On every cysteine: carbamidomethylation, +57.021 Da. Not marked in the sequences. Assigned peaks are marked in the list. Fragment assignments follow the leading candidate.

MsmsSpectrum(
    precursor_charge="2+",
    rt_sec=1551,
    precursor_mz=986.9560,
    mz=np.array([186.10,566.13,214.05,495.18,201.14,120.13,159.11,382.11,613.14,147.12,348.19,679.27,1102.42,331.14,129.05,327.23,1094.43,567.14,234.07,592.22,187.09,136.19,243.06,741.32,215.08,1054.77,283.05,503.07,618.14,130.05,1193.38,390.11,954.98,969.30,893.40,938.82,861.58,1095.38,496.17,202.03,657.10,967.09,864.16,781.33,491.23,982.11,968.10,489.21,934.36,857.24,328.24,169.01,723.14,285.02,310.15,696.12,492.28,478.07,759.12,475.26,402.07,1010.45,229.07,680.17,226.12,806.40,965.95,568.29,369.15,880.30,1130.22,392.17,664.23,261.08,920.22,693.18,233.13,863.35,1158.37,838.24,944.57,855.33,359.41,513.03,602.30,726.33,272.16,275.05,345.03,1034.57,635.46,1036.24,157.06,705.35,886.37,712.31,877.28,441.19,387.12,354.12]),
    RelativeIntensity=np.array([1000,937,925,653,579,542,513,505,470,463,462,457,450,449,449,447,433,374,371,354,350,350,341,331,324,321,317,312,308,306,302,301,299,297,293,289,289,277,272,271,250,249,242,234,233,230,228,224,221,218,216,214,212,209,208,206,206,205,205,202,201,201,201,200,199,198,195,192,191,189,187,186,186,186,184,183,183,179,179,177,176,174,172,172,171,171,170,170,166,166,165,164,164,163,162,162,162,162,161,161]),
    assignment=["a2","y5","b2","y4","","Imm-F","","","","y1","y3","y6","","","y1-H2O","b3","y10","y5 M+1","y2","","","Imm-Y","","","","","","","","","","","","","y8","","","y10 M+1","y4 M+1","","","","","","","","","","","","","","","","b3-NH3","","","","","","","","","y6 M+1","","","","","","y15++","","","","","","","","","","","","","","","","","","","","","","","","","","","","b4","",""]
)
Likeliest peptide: NVLNCDYSNDVIAFNSK
How sure: 99%
Formula: C84H129N23O30S
Monoisotopic mass: 1971.8996 Da
Mass error: -1.1 ppm
Share of listed intensity explained: 33%
Cleavages seen: 11 of 16
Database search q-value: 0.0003
Measured neutral mass: 1971.897 Da

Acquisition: Organisms in this study: Drosophila melanogaster and Homo sapiens. Conditions of this sample: strain: S2. The proteins underwent trypsin digestion. MS instrument: Orbitrap Fusion. MS2 resolution: low (0.5 m/z tolerance).